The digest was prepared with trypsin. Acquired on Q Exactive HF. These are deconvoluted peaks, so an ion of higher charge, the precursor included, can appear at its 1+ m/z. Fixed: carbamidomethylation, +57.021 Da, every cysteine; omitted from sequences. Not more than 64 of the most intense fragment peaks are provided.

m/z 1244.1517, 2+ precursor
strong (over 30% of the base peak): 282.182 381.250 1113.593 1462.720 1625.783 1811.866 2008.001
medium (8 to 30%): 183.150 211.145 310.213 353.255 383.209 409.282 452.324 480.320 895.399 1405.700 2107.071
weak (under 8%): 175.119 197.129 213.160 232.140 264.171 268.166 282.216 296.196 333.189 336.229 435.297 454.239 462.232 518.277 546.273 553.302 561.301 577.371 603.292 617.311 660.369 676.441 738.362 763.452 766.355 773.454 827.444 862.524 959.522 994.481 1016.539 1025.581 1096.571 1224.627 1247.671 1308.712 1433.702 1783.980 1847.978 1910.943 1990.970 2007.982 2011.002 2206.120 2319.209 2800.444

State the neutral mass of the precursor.
First m/z − 1.00728, then × 2: 2486.289 Da.

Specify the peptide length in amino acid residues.
Residue count: 23.

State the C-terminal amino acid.
R, that is, arginine.

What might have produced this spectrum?
APLVVPVWYGYEPGGEIVVETGR
Estimated probability: 99%

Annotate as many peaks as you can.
{"y11": 1113.593, "b4": 381.250, "y14": 1462.720, "y15": 1625.783, "y16": 1811.866, "b3": 282.182, "a4": 353.255, "b5": 480.320, "internal PLV": 310.213, "a5": 452.324, "internal PL": 211.145, "internal PLVV": 409.282, "y13": 1405.700, "y19": 2107.071, "internal PVW": 383.209, "internal PL-CO": 183.150, "y3": 333.189, "internal VP": 197.129, "internal PVWY": 546.273, "y18": 2007.982, "y4": 462.232, "y7": 773.454, "y5": 561.301, "internal PVWYGY": 766.355, "y18-NH3": 1990.970, "b3-H2O": 264.171, "b6": 577.371, "y6": 660.369, "y17": 1910.943, "b7": 676.441, "internal PVWYG": 603.292, "y12-H2O": 1224.627, "y10": 1016.539, "y11-NH3": 1096.571, "y1": 175.119, "b9": 1025.581, "b8": 862.524, "y9": 959.522, "y21": 2319.209, "internal PGGEIV": 553.302, "internal LV": 213.160, "internal VVP": 296.196, "y20": 2206.120, "y2": 232.140}

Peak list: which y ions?
y1, y2, y3, y4, y5, y6, y7, y9, y10, y11, y13, y14, y15, y16, y17, y18, y19, y20 and y21.

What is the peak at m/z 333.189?
For m/z 333.189, the assignment is y3: the last 3 residues (TGR), charge 1+.

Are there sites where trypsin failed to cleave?
It has none.

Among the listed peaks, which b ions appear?
b3, b4, b5, b6, b7, b8 and b9.